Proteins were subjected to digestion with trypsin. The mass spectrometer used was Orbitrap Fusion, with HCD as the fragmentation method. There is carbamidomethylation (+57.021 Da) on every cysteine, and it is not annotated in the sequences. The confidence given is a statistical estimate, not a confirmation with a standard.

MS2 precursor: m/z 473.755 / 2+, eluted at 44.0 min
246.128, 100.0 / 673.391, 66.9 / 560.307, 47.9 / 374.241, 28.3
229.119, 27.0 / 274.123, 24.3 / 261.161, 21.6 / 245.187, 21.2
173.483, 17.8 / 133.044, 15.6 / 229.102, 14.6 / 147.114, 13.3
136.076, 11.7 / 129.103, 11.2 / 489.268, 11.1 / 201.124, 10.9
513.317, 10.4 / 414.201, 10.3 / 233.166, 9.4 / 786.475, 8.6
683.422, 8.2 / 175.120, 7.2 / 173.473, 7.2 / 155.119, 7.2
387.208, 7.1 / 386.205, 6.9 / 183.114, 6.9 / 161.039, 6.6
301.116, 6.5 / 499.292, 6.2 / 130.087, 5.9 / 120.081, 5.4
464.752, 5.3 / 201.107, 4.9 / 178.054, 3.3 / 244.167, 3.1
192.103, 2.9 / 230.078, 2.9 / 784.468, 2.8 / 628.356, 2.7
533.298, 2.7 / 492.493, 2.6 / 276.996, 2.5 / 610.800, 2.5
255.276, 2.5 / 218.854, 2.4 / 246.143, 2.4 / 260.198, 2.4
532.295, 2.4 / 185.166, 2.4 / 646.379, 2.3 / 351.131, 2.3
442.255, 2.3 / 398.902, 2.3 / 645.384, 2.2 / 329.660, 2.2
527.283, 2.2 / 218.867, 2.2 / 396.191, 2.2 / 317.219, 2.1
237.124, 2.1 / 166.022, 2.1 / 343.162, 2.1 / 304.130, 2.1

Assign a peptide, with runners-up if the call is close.
CLIADGGIK (almost certain)

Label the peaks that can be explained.
m/z 246.128: a2+
m/z 673.391: y7+
m/z 560.307: y6+
m/z 374.241: y4+
m/z 274.123: b2+
m/z 133.044: a1+
m/z 147.114: y1+
m/z 129.103: y1-H2O+
m/z 489.268: y5+
m/z 786.475: y8+
m/z 387.208: b3+
m/z 301.116: int ADGG
m/z 130.087: y1-NH3+
m/z 464.752: precursor-H2O++
m/z 230.078: int DGG
m/z 260.198: y2+
m/z 317.219: y3+
m/z 343.162: int DGGI

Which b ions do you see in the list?
b2 and b3.

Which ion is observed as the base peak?
For m/z 246.128, the assignment is a2+: the first 2 residues (CL), charge 1+, minus CO.